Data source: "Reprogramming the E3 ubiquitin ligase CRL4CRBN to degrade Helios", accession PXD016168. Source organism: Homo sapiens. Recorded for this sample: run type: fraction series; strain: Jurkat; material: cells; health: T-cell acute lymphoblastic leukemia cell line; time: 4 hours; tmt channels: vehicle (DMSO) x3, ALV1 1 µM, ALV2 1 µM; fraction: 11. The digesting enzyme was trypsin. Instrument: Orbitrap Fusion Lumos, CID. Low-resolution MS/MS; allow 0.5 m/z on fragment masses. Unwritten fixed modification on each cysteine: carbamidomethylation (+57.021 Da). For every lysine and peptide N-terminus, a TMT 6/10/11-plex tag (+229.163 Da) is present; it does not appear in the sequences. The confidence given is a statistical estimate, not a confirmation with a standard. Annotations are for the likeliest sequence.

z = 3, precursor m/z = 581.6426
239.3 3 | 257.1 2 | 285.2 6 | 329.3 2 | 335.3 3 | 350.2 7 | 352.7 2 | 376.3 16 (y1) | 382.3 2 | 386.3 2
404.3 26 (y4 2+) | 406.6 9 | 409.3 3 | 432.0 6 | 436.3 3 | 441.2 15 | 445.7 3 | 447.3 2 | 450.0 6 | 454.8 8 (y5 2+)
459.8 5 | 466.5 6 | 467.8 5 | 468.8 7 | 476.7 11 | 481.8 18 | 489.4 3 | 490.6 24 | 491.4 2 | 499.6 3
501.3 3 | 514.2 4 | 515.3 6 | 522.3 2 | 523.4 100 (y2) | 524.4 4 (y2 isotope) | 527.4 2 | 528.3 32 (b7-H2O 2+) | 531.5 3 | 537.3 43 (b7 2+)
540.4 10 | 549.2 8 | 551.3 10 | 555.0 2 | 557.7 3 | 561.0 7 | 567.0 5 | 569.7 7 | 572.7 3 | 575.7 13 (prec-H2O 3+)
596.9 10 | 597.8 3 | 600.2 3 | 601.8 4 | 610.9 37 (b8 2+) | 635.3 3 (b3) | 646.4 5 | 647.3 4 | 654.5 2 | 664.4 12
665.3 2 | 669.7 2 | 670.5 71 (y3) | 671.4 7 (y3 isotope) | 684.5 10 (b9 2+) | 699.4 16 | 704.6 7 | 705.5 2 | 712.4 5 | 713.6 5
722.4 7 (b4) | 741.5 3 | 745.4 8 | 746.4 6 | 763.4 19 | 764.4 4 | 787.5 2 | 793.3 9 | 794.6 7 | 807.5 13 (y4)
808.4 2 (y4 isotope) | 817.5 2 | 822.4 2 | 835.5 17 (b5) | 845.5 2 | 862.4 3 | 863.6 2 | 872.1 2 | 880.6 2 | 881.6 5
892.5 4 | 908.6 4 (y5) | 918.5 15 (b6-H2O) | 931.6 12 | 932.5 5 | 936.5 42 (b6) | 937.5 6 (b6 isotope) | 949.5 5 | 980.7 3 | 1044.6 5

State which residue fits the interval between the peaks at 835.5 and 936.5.
A residue mass of 101.0, that of threonine (T), matches the observed gap of 101.0.

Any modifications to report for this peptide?
None to report.

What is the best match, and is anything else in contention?
CNMSLTHFFK
Reliability: very strong, 99%

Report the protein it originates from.
2',5'-phosphodiesterase 12 (PDE12, Q6L8Q7), residues 530 to 539.